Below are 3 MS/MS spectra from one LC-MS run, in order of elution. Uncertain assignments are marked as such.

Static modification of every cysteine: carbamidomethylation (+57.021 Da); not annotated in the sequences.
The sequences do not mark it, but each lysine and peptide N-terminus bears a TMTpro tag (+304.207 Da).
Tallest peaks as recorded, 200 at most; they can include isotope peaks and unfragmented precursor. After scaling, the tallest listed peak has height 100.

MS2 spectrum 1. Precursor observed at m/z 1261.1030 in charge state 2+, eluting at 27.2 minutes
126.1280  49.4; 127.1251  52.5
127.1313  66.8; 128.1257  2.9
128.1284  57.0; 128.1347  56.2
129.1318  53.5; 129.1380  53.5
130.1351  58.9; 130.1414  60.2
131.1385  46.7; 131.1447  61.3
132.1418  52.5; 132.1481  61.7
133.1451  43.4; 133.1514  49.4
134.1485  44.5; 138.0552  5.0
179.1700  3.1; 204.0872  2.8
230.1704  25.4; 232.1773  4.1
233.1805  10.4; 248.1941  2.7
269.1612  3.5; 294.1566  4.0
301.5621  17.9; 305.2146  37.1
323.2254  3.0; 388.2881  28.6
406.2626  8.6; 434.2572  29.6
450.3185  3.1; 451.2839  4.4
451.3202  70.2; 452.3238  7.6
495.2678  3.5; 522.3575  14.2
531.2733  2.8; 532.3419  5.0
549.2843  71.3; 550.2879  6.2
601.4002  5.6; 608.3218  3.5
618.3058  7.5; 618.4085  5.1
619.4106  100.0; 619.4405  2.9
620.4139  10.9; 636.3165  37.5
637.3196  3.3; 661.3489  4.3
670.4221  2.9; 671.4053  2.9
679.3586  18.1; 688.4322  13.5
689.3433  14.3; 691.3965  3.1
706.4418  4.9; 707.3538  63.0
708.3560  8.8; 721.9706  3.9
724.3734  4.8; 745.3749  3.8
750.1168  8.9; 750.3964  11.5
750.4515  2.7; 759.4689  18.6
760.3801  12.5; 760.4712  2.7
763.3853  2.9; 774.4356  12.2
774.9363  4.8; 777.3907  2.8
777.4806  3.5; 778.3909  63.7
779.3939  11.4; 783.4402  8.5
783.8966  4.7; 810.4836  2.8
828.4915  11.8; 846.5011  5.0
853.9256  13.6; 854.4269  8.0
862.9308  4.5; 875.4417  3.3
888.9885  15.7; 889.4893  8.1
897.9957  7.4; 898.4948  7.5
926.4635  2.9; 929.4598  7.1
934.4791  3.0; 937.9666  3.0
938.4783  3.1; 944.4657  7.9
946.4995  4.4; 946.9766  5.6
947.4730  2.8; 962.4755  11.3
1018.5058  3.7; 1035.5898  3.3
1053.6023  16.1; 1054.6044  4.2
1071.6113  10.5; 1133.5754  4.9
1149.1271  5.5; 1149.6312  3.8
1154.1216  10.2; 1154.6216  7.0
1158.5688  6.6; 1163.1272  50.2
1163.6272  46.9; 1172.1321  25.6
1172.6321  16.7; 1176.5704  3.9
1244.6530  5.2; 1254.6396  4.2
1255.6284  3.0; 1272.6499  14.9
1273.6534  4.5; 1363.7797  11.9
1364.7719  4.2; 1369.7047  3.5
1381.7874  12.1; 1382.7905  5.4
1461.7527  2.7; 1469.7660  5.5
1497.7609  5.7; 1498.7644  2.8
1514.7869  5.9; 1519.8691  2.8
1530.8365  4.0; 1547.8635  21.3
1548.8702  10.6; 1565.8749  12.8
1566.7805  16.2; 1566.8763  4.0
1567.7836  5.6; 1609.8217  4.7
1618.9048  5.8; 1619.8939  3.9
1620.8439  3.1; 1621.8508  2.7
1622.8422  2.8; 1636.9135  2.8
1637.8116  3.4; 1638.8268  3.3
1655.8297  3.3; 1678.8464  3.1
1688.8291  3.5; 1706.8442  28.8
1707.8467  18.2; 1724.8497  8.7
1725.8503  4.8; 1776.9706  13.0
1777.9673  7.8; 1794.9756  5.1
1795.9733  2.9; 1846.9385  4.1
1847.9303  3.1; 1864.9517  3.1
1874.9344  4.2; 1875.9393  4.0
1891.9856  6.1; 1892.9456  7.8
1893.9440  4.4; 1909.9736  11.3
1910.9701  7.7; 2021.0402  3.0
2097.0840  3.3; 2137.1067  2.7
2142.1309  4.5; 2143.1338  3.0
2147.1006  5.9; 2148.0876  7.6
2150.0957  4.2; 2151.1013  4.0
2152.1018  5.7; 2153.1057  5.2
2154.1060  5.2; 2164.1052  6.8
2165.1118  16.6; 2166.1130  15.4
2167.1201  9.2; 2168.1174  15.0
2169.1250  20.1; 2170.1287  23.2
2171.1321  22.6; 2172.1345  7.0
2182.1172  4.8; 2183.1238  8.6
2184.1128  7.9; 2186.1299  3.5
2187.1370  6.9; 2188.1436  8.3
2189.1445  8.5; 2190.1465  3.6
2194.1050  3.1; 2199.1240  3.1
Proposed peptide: EN[Deamidated]S[Phospho]AAPSPGRPQS[Phospho]ASPAK
Estimated probability: 90%
Backbone bonds with an ion: 8 of 17
Measured neutral mass: 2520.191 Da
Order not shown by the fragments: S3-P6, S7-S13
Labelled peaks:
| m/z | ion |
|---|---|
| 619.4106 | y3 |
| 549.2843 | b2 |
| 451.3202 | y1 |
| 127.1313 | reporter |
| 132.1481 | reporter |
| 131.1447 | reporter |
| 130.1414 | reporter |
| 130.1351 | reporter |
| 128.1284 | reporter |
| 128.1347 | reporter |
| 129.1318 | reporter |
| 129.1380 | reporter |
| 132.1418 | reporter |
| 127.1251 | reporter |
| 133.1514 | reporter |
| 126.1280 | reporter |
| 131.1385 | reporter |
| 134.1485 | reporter |
| 133.1451 | reporter |
| 305.2146 | tag ion |
| 434.2572 | b1 |
| 759.4689 | y5-H2O |
| 689.3433 | b4-H3PO4 |
| 522.3575 | y2 |
| 688.4322 | y4-H2O |
| 1565.8749 | y13-H3PO4 |
| 760.3801 | b5-H3PO4 |
| 1381.7874 | y11-H3PO4 |
| 620.4139 | y3 M+1 |
| 1071.6113 | y8-H3PO4 |
| 406.2626 | a1 |
| 783.4402 | y13-H3PO4++ |
| 452.3238 | y1 M+1 |
| 618.3058 | b3-H3PO4 |
| 550.2879 | b2 M+1 |
| 601.4002 | y3-H2O |
| 1382.7905 | y11-H3PO4 M+1 |
| 846.5011 | y6-H3PO4 |
| 706.4418 | y4 |
| 783.8966 | y12++ |
| 1254.6396 | b10-H3PO4 |
| 1874.9344 | y16-H3PO4 |
| 1875.9393 | y16-H3PO4 M+1 |
| 1566.8763 | y13-H3PO4 M+1 |
| 777.4806 | y5 |
| 495.2678 | int. PSPGR |
| 691.3965 | y11-H3PO4++ |
| 128.1257 | reporter |
| 926.4635 | y6-H2O |
| 531.2733 | b2-H2O |
| 1636.9135 | y14-H3PO4 |
| 1461.7527 | y11-H2O |
| 760.4712 | y5-H2O M+1 |

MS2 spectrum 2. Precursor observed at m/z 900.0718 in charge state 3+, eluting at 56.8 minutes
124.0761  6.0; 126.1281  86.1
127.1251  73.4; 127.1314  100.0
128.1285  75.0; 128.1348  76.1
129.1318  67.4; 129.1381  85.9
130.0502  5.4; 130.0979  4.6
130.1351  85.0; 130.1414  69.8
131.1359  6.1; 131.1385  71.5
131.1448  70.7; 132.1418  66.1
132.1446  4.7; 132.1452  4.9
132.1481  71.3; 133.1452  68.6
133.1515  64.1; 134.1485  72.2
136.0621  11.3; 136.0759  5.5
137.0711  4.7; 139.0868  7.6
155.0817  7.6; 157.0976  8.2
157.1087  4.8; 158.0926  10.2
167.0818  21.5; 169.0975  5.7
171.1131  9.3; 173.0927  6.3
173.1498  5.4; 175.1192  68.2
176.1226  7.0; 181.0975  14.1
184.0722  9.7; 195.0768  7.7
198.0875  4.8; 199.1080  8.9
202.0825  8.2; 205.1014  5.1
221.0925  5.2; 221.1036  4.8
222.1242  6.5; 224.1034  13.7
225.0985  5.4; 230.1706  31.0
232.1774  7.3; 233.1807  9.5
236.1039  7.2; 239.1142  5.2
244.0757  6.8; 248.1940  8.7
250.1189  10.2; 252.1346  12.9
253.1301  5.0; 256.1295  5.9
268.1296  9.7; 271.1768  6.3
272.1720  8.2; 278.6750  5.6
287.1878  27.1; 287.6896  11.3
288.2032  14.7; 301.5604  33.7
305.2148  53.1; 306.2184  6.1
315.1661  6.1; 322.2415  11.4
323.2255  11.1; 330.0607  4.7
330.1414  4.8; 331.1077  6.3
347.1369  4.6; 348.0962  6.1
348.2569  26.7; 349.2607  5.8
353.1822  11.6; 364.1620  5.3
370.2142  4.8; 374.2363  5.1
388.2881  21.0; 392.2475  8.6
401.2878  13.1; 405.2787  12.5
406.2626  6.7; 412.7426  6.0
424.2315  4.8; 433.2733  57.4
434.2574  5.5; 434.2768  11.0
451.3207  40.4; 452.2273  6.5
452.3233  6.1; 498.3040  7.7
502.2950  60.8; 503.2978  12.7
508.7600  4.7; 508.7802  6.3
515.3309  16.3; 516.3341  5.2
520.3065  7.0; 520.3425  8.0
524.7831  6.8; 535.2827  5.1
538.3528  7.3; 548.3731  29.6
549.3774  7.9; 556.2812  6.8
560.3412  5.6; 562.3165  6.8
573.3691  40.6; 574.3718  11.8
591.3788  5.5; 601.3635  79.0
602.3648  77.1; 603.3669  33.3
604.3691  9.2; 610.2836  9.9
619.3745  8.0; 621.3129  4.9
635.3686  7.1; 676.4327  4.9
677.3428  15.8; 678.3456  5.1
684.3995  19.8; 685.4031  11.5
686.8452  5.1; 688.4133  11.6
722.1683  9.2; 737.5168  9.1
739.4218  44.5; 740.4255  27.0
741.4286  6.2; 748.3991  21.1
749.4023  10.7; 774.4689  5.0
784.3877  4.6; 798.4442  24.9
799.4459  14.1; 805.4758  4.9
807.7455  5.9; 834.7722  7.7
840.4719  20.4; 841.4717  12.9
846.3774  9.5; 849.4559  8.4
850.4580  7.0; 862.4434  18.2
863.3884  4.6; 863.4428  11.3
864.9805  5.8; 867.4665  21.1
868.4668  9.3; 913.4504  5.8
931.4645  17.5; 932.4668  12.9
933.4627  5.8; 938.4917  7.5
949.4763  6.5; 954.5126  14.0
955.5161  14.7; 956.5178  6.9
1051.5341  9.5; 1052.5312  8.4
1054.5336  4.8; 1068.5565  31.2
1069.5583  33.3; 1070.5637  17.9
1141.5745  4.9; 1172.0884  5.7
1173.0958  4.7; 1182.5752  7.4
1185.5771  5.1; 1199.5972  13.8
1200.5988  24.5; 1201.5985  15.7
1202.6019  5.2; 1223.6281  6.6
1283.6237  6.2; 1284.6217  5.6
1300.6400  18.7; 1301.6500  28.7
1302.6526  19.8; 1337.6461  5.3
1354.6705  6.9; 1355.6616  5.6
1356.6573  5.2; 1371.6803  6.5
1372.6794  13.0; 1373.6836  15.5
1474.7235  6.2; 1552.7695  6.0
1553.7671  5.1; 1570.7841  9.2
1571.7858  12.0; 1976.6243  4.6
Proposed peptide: QS[Phospho]VM[Oxidation]NS[Phospho]PTATMNNTHSNILR isolated at M+2
Estimated probability: 55%
Not ruled out: QS[Phospho]VM[Oxidation]NSPT[Phospho]ATMNNTHSNILR isolated at M+2 (confidence 25%); QSVM[Oxidation]NS[Phospho]PT[Phospho]ATMNNTHSNILR isolated at M+2 (confidence 15%)
Measured neutral mass: 2697.194 Da (M+2 peak)
Labelled peaks for the first candidate:
| m/z | ion |
|---|---|
| 127.1314 | reporter |
| 126.1281 | reporter |
| 129.1381 | reporter |
| 130.1351 | reporter |
| 601.3635 | b3-H3PO4 |
| 602.3648 | b3-H3PO4 M+1 |
| 128.1348 | reporter |
| 128.1285 | reporter |
| 127.1251 | reporter |
| 134.1485 | reporter |
| 131.1385 | reporter |
| 132.1481 | reporter |
| 131.1448 | reporter |
| 130.1414 | reporter |
| 133.1452 | reporter |
| 175.1192 | y1 |
| 129.1318 | reporter |
| 132.1418 | reporter |
| 133.1515 | reporter |
| 502.2950 | b2-H3PO4 |
| 433.2733 | b1 |
| 305.2148 | tag ion |
| 739.4218 | y6 |
| 1069.5583 | y9 M+1 |
| 603.3669 | b3-H3PO4 M+2 |
| 1068.5565 | y9 |
| 1301.6500 | y11 M+1 |
| 740.4255 | y6 M+1 |
| 1200.5988 | y10 M+1 |
| 748.3991 | b4-H3PO4 |
| 840.4719 | y7 |
| 1302.6526 | y11 M+2 |
| 1300.6400 | y11 |
| 862.4434 | b5-H3PO4 |
| 1070.5637 | y9 M+2 |
| 515.3309 | y4 |
| 677.3428 | y12-H2O++ |
| 1201.5985 | y10 M+2 |
| 1373.6836 | y12 M+2 |
| 955.5161 | y8 M+1 |
| 288.2032 | y2 |
| 954.5126 | y8 |
| 1199.5972 | y10 |
| 401.2878 | y3 |
| 1372.6794 | y12 M+1 |
| 841.4717 | y7 M+1 |
| 503.2978 | b2-H3PO4 M+1 |
| 405.2787 | a1 |
| 863.4428 | b5-H3PO4 M+1 |
| 434.2768 | b1 M+1 |
| 749.4023 | b4-H3PO4 M+1 |
| 158.0926 | y1-NH3 |
| 846.3774 | b4 |
| 1051.5341 | y9-NH3 |
| 604.3691 | b3-H3PO4 M+3 |
| 1052.5312 | y9-NH3 M+1 |
| 498.3040 | y4-NH3 |
| 1182.5752 | y10-NH3 |
| 176.1226 | y1 M+1 |
| 956.5178 | y8 M+2 |
| 452.2273 | int. HSNI |
| 1371.6803 | y12 |
| 271.1768 | y2-NH3 |
| 1283.6237 | y11-NH3 |
| 741.4286 | y6 M+2 |
| 315.1661 | int. SNI |
| 306.2184 | tag ion M+1 |
| 131.1359 | reporter |
| 1552.7695 | y14-NH3 |
| 1284.6217 | y11-NH3 M+1 |
| 516.3341 | y4 M+1 |
| 1202.6019 | y10 M+3 |
| 1553.7671 | y14-NH3 M+1 |
| 132.1452 | reporter |
| 370.2142 | y6++ |
| 157.1087 | y1-H2O |
| 330.1414 | int. NNT |
| 132.1446 | reporter |
| 347.1369 | int. TMN |

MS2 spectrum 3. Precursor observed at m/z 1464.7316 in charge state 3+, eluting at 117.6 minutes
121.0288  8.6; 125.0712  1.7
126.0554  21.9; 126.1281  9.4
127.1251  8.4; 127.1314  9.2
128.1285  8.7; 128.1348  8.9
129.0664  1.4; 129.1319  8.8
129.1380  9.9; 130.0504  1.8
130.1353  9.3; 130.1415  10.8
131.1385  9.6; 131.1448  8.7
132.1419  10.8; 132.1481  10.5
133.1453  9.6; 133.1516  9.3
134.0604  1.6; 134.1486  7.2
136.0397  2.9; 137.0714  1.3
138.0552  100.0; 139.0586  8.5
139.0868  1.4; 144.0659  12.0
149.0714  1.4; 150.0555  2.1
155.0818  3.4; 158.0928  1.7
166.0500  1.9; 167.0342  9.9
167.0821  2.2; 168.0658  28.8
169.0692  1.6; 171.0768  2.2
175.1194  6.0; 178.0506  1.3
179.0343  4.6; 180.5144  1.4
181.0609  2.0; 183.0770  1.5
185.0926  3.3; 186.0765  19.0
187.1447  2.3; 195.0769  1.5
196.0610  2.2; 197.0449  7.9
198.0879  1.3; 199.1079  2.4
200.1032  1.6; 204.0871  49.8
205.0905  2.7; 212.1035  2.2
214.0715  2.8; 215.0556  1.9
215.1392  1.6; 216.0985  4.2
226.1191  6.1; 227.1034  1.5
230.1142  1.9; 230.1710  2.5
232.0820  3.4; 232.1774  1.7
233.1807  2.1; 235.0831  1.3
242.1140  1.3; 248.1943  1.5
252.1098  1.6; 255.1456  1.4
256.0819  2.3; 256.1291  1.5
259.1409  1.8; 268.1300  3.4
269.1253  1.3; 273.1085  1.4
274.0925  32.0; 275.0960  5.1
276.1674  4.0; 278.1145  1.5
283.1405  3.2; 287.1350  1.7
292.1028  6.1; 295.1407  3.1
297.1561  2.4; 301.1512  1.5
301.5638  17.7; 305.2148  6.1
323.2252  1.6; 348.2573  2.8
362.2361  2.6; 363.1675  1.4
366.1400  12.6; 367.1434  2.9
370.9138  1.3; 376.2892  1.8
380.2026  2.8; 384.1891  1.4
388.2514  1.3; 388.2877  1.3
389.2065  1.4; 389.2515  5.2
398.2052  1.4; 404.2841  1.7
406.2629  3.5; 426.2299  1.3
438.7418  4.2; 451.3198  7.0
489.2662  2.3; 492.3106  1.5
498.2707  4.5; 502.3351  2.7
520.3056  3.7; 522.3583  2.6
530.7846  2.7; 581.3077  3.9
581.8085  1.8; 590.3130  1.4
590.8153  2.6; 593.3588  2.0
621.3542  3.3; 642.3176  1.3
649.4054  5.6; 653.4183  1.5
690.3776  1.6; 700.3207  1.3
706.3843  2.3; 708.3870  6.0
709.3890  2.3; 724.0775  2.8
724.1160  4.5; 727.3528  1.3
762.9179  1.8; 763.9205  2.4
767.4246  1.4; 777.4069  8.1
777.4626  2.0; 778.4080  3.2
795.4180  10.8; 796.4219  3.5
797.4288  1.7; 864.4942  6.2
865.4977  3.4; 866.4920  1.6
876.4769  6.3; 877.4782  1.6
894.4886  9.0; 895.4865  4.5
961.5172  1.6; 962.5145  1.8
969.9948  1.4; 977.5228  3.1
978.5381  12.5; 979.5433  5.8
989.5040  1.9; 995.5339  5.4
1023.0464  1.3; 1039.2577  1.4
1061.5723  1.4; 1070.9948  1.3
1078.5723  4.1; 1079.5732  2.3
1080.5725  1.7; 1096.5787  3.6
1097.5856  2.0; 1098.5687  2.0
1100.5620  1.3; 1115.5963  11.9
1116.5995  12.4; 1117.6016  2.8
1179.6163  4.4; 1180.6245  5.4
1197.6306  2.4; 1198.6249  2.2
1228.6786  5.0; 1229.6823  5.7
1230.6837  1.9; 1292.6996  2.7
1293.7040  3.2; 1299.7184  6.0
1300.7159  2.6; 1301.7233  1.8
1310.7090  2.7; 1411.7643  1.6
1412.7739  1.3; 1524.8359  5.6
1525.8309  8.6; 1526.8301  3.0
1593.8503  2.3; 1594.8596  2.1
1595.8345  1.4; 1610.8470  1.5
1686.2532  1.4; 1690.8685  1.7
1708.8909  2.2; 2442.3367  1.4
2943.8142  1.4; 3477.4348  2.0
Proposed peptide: TNTSSVTTTITQATATANTANTENS[Phospho]PQALHNSQFLLTR isolated at M+2
Estimated probability: 60%
Not ruled out: TNTSSVTTTITQATATANTANT[Phospho]ENSPQALHNSQFLLTR isolated at M+2 (confidence 10%); TNTSSVTTTITQATATANT[Phospho]ANTENSPQALHNSQFLLTR isolated at M+2 (confidence 10%); TNTSSVTTTITQATAT[Phospho]ANTANTENSPQALHNSQFLLTR isolated at M+2 (confidence 10%)
Measured neutral mass: 4391.173 Da (M+2 peak)
Labelled peaks for the first candidate:
| m/z | ion |
|---|---|
| 978.5381 | y8 |
| 1116.5995 | y9 M+1 |
| 1115.5963 | y9 |
| 130.1415 | reporter |
| 795.4180 | b5 |
| 132.1419 | reporter |
| 132.1481 | reporter |
| 129.1380 | reporter |
| 131.1385 | reporter |
| 133.1453 | reporter |
| 126.1281 | reporter |
| 130.1353 | reporter |
| 133.1516 | reporter |
| 127.1314 | reporter |
| 894.4886 | b6 |
| 128.1348 | reporter |
| 129.1319 | reporter |
| 128.1285 | reporter |
| 131.1448 | reporter |
| 1525.8309 | y13 M+1 |
| 127.1251 | reporter |
| 777.4069 | b5-H2O |
| 134.1486 | reporter |
| 876.4769 | b6-H2O |
| 864.4942 | y7 |
| 305.2148 | tag ion |
| 1299.7184 | y11 |
| 175.1194 | y1 |
| 708.3870 | b4 |
| 979.5433 | y8 M+1 |
| 1229.6823 | y10 M+1 |
| 649.4054 | y5 |
| 1524.8359 | y13 |
| 1180.6245 | b9-H2O M+1 |
| 995.5339 | b7 |
| 389.2515 | y3 |
| 1228.6786 | y10 |
| 895.4865 | b6 M+1 |
| 1179.6163 | b9-H2O |
| 1078.5723 | b8-H2O |
| 276.1674 | y2 |
| 520.3056 | b2 |
| 1096.5787 | b8 |
| 406.2629 | b1 |
| 796.4219 | b5 M+1 |
| 865.4977 | y7 M+1 |
| 621.3542 | b3 |
| 283.1405 | int. TQA-H2O |
| 1293.7040 | b10-H2O M+1 |
| 778.4080 | b5-H2O M+1 |
| 977.5228 | b7-H2O |
| 1526.8301 | y13 M+2 |
| 1117.6016 | y9 M+2 |
| 1292.6996 | b10-H2O |
| 502.3351 | y4 |
| 1310.7090 | b10 |
| 1300.7159 | y11 M+1 |
| 297.1561 | int. PQA |
| 1197.6306 | b9 |
| 709.3890 | b4 M+1 |
| 1079.5732 | b8-H2O M+1 |
| 1198.6249 | b9 M+1 |
| 1098.5687 | y9-NH3 |
| 777.4626 | y6 |
| 1097.5856 | b8 M+1 |
| 593.3588 | a3 |
| 1230.6837 | y10 M+2 |
| 962.5145 | y8-NH3 M+1 |
| 259.1409 | y2-NH3 |
| 762.9179 | y13++ |
| 1301.7233 | y11 M+2 |
| 797.4288 | b5 M+2 |
| 158.0928 | y1-NH3 |
| 1080.5725 | b8-H2O M+2 |
| 287.1350 | int. TAN |
| 877.4782 | b6-H2O M+1 |
| 961.5172 | y8-NH3 |
| 690.3776 | b4-H2O |
| 1411.7643 | b11 |
| 866.4920 | a6 |
| 492.3106 | a2 |
| 301.1512 | int. TQA |
| 1610.8470 | b13 |
| 363.1675 | int. SQF |
| 389.2065 | int. SVTT |
| 767.4246 | a5 |
| 269.1253 | int. TAN-H2O |
| 1412.7739 | b11 M+1 |

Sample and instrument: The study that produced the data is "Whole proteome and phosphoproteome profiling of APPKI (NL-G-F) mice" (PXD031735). Species sampled: Mus musculus. Cleaved with trypsin. Setup: Q Exactive HF, HCD.